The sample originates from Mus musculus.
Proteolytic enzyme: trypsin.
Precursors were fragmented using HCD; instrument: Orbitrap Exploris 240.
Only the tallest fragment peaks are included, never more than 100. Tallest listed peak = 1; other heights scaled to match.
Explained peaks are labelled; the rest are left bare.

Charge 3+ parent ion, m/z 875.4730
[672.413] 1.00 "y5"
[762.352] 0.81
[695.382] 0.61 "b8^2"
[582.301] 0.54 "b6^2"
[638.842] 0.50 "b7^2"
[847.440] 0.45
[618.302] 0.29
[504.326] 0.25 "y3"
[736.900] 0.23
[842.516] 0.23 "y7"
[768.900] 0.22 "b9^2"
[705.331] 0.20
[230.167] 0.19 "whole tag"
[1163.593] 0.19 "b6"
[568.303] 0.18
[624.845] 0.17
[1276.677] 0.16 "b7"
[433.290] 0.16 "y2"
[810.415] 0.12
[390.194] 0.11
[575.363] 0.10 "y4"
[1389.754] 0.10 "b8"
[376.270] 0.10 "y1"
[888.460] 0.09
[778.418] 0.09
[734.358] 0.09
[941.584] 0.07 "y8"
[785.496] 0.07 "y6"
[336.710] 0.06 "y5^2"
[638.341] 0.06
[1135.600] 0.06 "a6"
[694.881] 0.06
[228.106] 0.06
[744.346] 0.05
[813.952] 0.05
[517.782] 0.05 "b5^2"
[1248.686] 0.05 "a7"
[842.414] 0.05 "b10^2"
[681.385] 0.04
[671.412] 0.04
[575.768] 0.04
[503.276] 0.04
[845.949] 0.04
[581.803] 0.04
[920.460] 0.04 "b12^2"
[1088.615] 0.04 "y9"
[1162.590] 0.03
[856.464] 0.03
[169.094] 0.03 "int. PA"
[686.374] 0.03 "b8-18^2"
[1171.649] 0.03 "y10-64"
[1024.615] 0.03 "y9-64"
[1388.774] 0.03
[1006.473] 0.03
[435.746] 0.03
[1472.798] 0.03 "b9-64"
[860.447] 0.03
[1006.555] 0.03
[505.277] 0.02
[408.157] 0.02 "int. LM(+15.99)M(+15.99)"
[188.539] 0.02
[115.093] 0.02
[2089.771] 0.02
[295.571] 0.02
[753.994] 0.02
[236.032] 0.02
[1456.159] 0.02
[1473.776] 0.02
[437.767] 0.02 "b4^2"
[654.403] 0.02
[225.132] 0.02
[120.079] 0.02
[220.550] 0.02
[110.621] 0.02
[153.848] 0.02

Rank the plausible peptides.
(+229.16)-SK(+229.16)AEC(+57.02)EILM(+15.99)M(+15.99)VGLPAAGK(+229.16)
Chance of being right: 99%

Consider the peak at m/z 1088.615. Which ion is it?
m/z 1088.615: y9, the last 9 residues (MVGLPAAGK), charge 1+.

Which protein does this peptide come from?
Heterogeneous nuclear ribonucleoprotein U-like protein 1 (Hnrnpul1, Q8VDM6), residues 418 to 435.

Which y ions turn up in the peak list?
y1, y2, y3, y4, y5, y6, y7, y8 and y9.